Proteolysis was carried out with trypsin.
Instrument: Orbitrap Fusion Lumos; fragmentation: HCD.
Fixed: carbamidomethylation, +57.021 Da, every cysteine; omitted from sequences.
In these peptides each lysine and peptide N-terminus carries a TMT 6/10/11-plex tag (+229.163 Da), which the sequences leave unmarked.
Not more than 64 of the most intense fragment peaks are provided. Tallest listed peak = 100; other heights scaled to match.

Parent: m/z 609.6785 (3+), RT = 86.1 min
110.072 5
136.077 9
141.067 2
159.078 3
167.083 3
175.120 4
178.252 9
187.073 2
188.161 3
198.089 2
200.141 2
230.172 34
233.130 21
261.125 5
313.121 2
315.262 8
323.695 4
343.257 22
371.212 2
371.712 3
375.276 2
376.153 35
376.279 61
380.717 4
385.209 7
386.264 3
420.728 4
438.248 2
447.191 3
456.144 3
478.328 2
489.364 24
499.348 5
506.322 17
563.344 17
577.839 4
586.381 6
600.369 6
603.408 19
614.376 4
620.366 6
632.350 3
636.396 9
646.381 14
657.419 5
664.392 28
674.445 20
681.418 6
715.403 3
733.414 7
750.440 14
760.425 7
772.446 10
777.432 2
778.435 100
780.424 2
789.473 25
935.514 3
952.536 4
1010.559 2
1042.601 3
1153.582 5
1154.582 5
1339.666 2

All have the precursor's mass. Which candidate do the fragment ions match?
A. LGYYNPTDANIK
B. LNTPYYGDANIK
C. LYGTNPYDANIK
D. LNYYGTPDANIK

It's C: LYGTNPYDANIK. b and y ions with a match: 8 for A, 7 for B, 12 for C and 8 for D.

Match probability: 99%
Assignments: 136.077 immonium Y; 141.067 GT-H2O internal; 159.078 GT internal; 187.073 DA internal; 230.172 cleaved tag; 233.130 PY-CO internal; 261.125 PY internal; 315.262 a1; 343.257 b1; 376.153 PYD internal; 376.279 y1; 447.191 PYDA internal; 478.328 a2; 489.364 y2; 506.322 b2; 563.344 b3; 586.381 y3-NH3; 603.408 y3; 636.396 a4; 646.381 b4-H2O; 657.419 y4-NH3; 664.392 b4; 674.445 y4; 750.440 a5; 760.425 b5-H2O; 772.446 y5-NH3; 778.435 b5; 789.473 y5; 935.514 y6-NH3; 952.536 y6; 1153.582 b8; 1154.582 b8 iso1